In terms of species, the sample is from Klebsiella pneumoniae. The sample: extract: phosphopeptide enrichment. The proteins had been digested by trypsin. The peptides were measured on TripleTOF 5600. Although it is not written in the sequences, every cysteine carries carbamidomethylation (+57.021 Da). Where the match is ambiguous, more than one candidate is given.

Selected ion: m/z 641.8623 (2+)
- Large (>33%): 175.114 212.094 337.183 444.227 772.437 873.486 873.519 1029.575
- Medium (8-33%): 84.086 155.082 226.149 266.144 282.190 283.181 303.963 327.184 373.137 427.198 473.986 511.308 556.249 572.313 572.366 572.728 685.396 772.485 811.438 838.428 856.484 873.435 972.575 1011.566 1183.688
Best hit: VGPGVTSLKPGDR - almost certain
Molecular formula: C55H95N17O18; Theoretical neutral mass: 1281.7041 Da; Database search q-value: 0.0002
Marked peaks:
y4: 444.227
y5 +K: 572.313
y6 +L: 685.396
y7 +S: 772.437
y8 +T: 873.486
y10 +GV: 1029.575
y4-NH3: 427.198
y10-H2O: 1011.566
GP internal: 155.082
KPG internal: 283.181